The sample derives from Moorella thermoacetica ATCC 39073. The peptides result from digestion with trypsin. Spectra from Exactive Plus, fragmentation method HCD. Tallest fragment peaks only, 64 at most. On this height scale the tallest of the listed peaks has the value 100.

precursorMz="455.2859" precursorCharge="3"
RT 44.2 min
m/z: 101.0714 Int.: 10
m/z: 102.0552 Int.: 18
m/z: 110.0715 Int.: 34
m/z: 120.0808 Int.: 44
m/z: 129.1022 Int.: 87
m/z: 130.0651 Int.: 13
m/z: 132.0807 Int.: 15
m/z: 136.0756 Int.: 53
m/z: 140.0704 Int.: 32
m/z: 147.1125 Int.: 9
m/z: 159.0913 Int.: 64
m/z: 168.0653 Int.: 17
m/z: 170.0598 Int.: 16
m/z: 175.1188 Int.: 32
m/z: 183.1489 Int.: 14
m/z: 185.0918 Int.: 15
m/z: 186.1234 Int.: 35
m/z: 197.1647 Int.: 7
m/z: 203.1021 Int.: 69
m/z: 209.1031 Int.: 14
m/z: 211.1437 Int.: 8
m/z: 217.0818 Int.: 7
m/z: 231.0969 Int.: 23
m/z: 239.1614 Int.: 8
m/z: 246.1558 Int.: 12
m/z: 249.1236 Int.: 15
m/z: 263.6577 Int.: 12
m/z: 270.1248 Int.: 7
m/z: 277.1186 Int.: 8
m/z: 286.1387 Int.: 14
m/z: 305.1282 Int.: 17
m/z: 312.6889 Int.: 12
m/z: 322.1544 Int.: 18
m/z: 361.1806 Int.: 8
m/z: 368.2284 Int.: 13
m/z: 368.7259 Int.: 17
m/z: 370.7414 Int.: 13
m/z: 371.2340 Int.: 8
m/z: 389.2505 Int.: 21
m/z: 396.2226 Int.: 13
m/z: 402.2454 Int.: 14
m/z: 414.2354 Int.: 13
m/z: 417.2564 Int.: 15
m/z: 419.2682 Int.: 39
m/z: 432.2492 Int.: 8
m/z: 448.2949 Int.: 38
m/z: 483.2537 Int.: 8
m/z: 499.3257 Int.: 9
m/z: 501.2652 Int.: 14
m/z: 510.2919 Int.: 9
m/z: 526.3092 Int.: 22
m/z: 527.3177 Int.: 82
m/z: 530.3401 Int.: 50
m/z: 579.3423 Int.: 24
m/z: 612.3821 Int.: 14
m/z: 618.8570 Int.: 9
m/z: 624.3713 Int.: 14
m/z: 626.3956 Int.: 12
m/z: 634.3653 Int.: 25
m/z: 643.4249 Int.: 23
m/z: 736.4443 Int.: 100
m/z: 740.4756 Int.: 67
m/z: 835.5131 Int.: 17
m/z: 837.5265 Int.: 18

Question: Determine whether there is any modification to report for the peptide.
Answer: No, none.

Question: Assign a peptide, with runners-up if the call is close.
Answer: KLGDLPPILNRK - 99%

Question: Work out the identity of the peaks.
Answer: 129.10 y1-H2O; 147.11 y1; 286.14 internal-LGD; 312.69 b6++; 370.74 y6++; 396.22 b4-H2O; 414.24 b4; 417.26 y3; 419.27 y7++; 499.33 a5; 510.29 b5-NH3; 527.32 b5; 530.34 y4; 624.37 b6; 626.40 y5-NH3; 643.42 y5; 740.48 y6; 837.53 y7

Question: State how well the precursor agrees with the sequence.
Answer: With a calculated m/z of 455.2855, the error comes to +0.8 ppm.

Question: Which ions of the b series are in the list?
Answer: b4, b5 and b6.

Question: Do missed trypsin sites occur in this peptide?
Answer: Missed after K1 and R11; count 2.

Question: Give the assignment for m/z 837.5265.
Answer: It is y7 at m/z 837.5265: the last 7 residues (PPILNRK), charge 1+.